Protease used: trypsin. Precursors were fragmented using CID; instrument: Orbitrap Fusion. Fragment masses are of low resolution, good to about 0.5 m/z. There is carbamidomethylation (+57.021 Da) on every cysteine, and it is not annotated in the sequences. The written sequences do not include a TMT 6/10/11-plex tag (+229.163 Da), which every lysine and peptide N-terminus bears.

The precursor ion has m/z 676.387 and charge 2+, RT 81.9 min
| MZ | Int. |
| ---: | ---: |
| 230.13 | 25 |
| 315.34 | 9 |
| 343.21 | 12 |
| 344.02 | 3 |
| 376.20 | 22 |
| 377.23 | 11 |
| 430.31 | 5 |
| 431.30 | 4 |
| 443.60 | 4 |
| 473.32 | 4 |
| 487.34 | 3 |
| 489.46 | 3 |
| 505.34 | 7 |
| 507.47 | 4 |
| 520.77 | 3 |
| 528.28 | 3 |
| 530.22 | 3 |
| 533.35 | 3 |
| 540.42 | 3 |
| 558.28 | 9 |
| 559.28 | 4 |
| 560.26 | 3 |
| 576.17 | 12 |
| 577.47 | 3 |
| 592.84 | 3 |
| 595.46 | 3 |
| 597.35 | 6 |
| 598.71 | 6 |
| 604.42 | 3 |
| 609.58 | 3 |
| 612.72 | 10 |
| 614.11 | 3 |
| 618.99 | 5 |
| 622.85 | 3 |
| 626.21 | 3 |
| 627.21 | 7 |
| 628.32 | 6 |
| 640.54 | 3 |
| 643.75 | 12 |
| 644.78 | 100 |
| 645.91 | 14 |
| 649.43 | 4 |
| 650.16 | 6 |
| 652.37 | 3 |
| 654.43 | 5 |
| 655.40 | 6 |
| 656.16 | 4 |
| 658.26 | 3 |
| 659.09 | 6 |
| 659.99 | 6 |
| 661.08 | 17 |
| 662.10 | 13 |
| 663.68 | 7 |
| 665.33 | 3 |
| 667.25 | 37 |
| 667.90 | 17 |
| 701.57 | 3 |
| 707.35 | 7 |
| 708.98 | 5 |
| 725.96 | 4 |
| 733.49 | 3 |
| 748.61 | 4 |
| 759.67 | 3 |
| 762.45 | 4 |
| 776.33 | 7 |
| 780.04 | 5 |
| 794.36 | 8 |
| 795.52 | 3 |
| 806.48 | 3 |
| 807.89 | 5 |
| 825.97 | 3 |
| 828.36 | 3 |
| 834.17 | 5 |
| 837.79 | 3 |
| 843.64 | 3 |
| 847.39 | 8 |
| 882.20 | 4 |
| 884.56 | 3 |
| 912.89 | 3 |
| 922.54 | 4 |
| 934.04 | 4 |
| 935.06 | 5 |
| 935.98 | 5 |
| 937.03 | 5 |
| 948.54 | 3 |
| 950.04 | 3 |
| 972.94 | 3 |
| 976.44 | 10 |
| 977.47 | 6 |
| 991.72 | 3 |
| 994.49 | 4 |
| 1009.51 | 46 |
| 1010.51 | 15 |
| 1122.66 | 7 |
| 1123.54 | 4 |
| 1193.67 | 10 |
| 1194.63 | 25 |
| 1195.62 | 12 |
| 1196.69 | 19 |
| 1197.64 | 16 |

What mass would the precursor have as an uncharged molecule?
1350.759 Da = 2 × (m/z − 1.00728).

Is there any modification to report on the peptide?
No, none.

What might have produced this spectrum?
ISQSMAEK [confident, 99%]

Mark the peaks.
1009.51 = y_7 | 667.25 = precursor-H2O++ | 376.20 = y_1 | 1010.51 = y_7 isotope | 343.21 = b_1 | 576.17 = y_3 | 976.44 = b_7 | 558.28 = b_3 | 315.34 = a_1 | 794.36 = y_5 | 847.39 = b_6 | 627.21 = b_4-H2O | 707.35 = y_4 | 977.47 = b_7 isotope | 430.31 = b_2 | 795.52 = y_5 isotope | 530.22 = a_3

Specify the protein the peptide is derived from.
Probable E3 ubiquitin-protein ligase HERC6 (HERC6, Q8IVU3), residues 382 to 389.

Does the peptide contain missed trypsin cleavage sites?
No missed cleavages.

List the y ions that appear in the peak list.
y1, y3, y4, y5 and y7.